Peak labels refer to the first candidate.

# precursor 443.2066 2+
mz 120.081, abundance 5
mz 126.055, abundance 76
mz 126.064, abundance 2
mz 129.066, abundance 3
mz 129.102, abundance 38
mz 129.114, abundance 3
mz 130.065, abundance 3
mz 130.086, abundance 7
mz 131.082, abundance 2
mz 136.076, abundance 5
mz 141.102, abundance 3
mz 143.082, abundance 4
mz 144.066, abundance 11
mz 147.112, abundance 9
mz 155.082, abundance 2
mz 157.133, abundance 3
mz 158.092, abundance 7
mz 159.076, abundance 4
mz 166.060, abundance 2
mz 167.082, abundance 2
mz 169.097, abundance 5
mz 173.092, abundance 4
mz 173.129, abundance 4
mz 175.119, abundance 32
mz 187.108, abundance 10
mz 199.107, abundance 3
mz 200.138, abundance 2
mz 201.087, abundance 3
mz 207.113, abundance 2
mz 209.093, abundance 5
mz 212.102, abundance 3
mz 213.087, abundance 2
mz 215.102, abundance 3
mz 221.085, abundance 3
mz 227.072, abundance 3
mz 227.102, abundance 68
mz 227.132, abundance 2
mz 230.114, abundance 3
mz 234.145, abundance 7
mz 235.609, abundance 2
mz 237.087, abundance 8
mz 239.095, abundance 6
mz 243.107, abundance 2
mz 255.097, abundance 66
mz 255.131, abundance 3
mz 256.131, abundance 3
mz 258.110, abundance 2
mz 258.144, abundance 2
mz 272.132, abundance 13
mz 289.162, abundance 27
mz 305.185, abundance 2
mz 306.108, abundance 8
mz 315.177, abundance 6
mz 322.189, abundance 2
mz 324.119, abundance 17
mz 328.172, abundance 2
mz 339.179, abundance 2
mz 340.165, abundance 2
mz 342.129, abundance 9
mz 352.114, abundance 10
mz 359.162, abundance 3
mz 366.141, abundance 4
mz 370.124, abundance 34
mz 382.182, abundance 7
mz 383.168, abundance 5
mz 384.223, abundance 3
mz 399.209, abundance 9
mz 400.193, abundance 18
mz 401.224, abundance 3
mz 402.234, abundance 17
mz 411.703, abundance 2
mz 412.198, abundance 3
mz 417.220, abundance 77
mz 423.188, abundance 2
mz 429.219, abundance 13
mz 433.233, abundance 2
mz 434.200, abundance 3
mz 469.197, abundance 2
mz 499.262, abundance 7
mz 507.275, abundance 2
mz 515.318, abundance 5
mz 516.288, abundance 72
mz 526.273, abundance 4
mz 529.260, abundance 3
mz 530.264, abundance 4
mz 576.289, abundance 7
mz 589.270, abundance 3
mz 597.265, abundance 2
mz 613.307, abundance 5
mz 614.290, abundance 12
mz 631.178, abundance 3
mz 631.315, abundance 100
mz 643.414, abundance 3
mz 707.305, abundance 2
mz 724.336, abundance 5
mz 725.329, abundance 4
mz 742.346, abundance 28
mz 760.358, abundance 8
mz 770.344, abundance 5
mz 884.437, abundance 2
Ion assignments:
175.119 → y1 +R
289.162 → y2 +N
417.220 → y3 +Q
516.288 → y4 +V
631.315 → y5 +D
760.358 → y6 +E
126.055 → b1 +[Formyl]-P
255.097 → b2 +E
370.124 → b3 +D
469.197 → b4 +V
158.092 → y1-NH3
272.132 → y2-NH3
399.209 → y3-H2O
400.193 → y3-NH3
499.262 → y4-NH3
613.307 → y5-H2O
614.290 → y5-NH3
742.346 → y6-H2O
237.087 → b2-H2O
352.114 → b3-H2O
227.102 → a2
342.129 → a3
434.200 → precursor-H2O^2
187.108 → internal-DV-CO
215.102 → internal-DV
243.107 → internal-QN
129.114 → R immonium
Best match: [Formyl]-PEDVQNR - 85%
Mods: formylation on the N-terminus
Chemical formula: C35H56N12O15
Matched intensity: 68%
Protein: Ribulose bisphosphate carboxylase large chain (rbcL, A0A6B7IIP2)
Residues: 2-8
Residues the ladder does not order: none

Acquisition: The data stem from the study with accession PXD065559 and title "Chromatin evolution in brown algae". The protease used was trypsin. The fragments were produced by HCD.